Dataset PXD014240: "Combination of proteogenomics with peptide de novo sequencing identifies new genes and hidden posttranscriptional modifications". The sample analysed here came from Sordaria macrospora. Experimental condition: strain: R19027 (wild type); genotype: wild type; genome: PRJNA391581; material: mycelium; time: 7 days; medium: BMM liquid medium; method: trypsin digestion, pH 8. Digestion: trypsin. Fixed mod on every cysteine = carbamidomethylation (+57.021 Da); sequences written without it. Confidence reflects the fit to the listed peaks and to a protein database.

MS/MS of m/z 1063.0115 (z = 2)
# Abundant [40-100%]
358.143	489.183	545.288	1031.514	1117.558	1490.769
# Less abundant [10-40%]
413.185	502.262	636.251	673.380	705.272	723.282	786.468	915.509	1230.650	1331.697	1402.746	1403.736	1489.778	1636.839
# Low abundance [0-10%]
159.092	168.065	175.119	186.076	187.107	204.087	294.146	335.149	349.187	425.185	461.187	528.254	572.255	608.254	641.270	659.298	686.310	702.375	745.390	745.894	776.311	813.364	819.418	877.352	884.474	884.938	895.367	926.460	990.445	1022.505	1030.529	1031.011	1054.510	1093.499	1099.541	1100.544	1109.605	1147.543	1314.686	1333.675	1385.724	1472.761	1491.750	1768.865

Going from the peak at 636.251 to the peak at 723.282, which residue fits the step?
The distance between the peaks is 87.031, which fits the residue mass of serine (S), 87.032.

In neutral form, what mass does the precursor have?
That works out to 2124.008 Da: (m/z − 1.00728) × 2.

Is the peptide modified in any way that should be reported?
Yes. To be listed: cyclisation to pyroglutamate on the N-terminus and oxidation on M3.

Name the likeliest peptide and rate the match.
[Gln->pyro-Glu]-QVM[Oxidation]MFSATLSDEIKPICR (prob. 99%)

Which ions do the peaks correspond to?
y1 175.119, b3-CH4SO 294.146, y2 335.149, b3 358.143, b4-CH4SO 425.185, a4 461.187, b4 489.183, y4-NH3 528.254, y4 545.288, b5-CH4SO 572.255, a5 608.254, b5 636.251, y5 673.380, b6-H2O 705.272, b6 723.282, y13²⁺ 745.390, b7-H2O 776.311, y6 786.468, b8-H2O 877.352, b8 895.367, y7 915.509, b9-H2O 990.445, y8 1030.529, parent-CH4SO²⁺ 1031.011, parent-NH3²⁺ 1054.510, y9-H2O 1099.541, y9-NH3 1100.544, y9 1117.558, y10 1230.650, y11-NH3 1314.686, y11 1331.697, y12-NH3 1385.724, y12 1402.746, y13 1489.778, y14 1636.839

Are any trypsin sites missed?
No missed cleavages.

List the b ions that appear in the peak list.
b3, b4, b5, b6 and b8.